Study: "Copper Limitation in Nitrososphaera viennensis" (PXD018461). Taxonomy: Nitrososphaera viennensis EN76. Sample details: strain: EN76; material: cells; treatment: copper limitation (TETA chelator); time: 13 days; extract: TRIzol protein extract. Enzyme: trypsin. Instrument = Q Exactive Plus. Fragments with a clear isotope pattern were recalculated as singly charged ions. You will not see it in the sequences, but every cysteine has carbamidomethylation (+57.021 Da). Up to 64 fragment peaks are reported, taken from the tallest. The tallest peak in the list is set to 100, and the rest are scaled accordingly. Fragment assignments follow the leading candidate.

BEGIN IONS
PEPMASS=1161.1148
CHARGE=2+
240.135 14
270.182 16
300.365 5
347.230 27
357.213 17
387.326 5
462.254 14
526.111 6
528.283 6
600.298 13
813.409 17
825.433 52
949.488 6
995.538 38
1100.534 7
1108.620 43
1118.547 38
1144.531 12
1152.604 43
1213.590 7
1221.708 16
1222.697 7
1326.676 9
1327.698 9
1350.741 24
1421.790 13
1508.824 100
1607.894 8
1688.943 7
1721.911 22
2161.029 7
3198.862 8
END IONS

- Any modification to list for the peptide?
  No, none.

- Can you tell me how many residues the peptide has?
  Its length is 21 residues.

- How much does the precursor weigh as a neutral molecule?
  From (m/z − 1.00728) × 2 we get 2320.215 Da.

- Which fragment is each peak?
  y3 347.230
y4 462.254
y7 825.433
y9 995.538
y10 1108.620
y11 1221.708
y12 1350.741
y13 1421.790
y14 1508.824
y15 1607.894
y16 1721.911
b3 357.213
b5 600.298
b7 813.409
b10 1100.534
b11 1213.590
b12 1326.676
b2-18 240.135
precursor-17^2 1152.604

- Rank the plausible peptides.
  {"EKVNENVSAEILGISLYDSIK": "99%"}

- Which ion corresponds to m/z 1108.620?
  Peak at m/z 1108.620, assigned y10: the last 10 residues (LGISLYDSIK), charge 1+.

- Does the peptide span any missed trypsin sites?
  1, after K2.

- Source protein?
  Putative adenylate kinase (NVIE_022570, A0A060HIW5), residues 117 to 137.